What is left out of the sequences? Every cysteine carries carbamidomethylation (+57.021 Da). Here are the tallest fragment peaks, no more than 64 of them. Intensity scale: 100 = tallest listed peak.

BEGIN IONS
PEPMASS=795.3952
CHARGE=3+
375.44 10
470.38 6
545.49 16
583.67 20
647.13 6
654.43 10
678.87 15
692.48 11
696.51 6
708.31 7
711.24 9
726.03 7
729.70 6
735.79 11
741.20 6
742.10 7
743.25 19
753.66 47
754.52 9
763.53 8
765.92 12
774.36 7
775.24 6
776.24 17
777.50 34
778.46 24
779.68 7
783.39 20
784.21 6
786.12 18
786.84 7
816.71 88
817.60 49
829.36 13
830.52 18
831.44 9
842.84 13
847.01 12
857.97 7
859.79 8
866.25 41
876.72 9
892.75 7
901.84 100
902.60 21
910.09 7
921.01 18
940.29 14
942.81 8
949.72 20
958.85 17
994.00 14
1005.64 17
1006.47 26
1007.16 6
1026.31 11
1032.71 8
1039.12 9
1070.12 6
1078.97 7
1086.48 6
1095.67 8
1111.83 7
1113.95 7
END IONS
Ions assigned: [(901.84, "y17^2"), (816.71, "y15^2"), (753.66, "b8"), (866.25, "y16^2"), (583.67, "b6"), (743.25, "y14^2"), (1005.64, "b20^2"), (545.49, "y5"), (940.29, "b19-18^2"), (847.01, "b17^2"), (692.48, "y6"), (375.44, "y3"), (654.43, "b7"), (754.52, "b8 13C"), (763.53, "y7")]
Rank 1: GDLLAIAVFEGGM(+15.99)SDEAFGILDK, probability 99%
Modified residues: oxidation on M13; Formula: C106H166N24O36S; Monoisotopic mass: 2383.1617 Da; Mass error: +0.9 ppm; Matched intensity: 42%; Cleavages seen: 8 of 22; Observed mass: 2383.164 Da; Residues whose order the peaks leave open: G1-I6, E10-E16, G19-I20, L21-K23

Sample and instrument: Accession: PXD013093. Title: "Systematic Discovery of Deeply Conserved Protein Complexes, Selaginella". The sample was obtained from Selaginella moellendorffii. Sample details: run type: fraction series; material: green tissue; extract: native protein extract, size exclusion chromatography; fraction: SEC fraction 33. Digest: trypsin. Recorded on Orbitrap Fusion Lumos. Fragment tolerance: 0.5 m/z.